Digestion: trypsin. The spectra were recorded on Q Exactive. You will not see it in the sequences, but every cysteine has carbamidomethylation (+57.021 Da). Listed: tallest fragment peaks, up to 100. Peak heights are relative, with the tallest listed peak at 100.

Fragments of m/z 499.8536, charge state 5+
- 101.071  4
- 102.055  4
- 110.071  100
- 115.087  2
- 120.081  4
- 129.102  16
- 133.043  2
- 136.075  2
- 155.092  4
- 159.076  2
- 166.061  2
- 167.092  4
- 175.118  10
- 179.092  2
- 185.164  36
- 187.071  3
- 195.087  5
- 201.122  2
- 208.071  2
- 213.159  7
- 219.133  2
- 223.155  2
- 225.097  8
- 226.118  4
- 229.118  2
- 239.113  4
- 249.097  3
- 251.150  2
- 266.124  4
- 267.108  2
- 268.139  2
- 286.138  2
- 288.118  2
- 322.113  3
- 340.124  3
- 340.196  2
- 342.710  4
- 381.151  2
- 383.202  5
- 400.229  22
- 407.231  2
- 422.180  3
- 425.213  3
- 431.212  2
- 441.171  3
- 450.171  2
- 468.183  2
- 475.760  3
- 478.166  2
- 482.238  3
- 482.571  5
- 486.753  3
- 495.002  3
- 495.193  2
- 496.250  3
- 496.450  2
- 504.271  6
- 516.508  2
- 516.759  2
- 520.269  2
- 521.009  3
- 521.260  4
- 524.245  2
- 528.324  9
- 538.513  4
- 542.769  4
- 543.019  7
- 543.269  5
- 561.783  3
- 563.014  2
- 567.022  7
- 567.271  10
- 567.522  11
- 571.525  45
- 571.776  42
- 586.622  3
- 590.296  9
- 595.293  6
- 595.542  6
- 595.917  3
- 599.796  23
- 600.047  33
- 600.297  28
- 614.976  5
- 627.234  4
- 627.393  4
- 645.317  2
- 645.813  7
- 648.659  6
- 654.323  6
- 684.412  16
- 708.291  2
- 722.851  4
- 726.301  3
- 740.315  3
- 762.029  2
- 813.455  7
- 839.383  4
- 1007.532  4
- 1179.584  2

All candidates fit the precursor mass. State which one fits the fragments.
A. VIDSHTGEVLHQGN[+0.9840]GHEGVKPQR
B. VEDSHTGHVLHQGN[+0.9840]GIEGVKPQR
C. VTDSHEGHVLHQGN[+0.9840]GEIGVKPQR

Final answer: A, VIDSHTGEVLHQGN[+0.9840]GHEGVKPQR. b and y ion matches: 21 for A, 10 for B and 8 for C.

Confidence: high
Peak annotations:
175.118: y1+
400.229: y3+
528.324: y4+
627.393: y5+
684.412: y6+
342.710: y6++
813.455: y7+
407.231: y7++
475.760: y8++
1007.532: y9+
504.271: y9++
561.783: y10++
1179.584: y11+
590.296: y11++
654.323: y12++
722.851: y13++
482.238: y13+++
614.976: y17+++
648.659: y18+++
213.159: b2+
839.383: b8+
383.202: y3-NH3+
645.317: y12-H2O++
645.813: y12-NH3++
185.164: a2+
496.250: precursor-H2O^5
496.450: precursor-NH3^5
159.076: int TG
167.092: int GH-CO
187.071: int GE
195.087: int GH
201.122: int ID-CO
223.155: int LH-CO
225.097: int SH
226.118: int PQ
229.118: int ID
239.113: int HT
249.097: int HE-H2O
251.150: int LH
266.124: int HQ
267.108: int HE
286.138: int GEV
288.118: int TGE
322.113: int DSH-H2O
340.124: int DSH
381.151: int GHEG
441.171: int DSHT
101.071: imm Q
102.055: imm E
110.071: imm H
482.571: y13+++ isotope